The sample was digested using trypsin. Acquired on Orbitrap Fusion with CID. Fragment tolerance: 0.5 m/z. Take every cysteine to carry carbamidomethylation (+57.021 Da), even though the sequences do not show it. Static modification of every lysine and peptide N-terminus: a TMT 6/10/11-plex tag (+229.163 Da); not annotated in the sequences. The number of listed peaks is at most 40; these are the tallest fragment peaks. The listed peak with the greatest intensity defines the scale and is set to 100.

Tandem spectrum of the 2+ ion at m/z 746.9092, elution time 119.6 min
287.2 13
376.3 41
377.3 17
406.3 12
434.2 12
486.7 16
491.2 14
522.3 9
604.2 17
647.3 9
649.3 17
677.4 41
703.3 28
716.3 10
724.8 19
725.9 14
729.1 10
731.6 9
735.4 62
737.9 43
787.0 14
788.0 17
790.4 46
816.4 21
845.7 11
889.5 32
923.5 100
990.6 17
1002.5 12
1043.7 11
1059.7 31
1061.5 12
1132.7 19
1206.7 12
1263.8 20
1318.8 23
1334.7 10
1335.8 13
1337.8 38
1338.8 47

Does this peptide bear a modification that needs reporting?
No modifications to list.

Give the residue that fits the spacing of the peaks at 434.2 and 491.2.
Delta = 57.0; match: glycine (G) (residue mass 57.0).

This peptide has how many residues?
12 residues long.

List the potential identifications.
- GFGWIVTAAGER (firm, 99%)

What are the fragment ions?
[(790.4, "b5"), (737.9, "precursor-H2O++"), (677.4, "b4"), (889.5, "b6"), (1059.7, "y10"), (703.3, "y7"), (1318.8, "b11"), (816.4, "y8"), (1132.7, "b9"), (649.3, "a4"), (990.6, "b7"), (604.2, "y6"), (491.2, "b3"), (287.2, "b1"), (1061.5, "b8"), (434.2, "b2"), (1206.7, "y11"), (406.3, "a2"), (1002.5, "y9")]

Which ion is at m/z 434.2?
For m/z 434.2, the assignment is b2: the first 2 residues (GF), charge 1+.

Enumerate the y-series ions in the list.
y6, y7, y8, y9, y10 and y11.

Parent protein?
CSD domain-containing protein (PAPYR_2055, A0ABQ8UVT6), residues 17 to 28.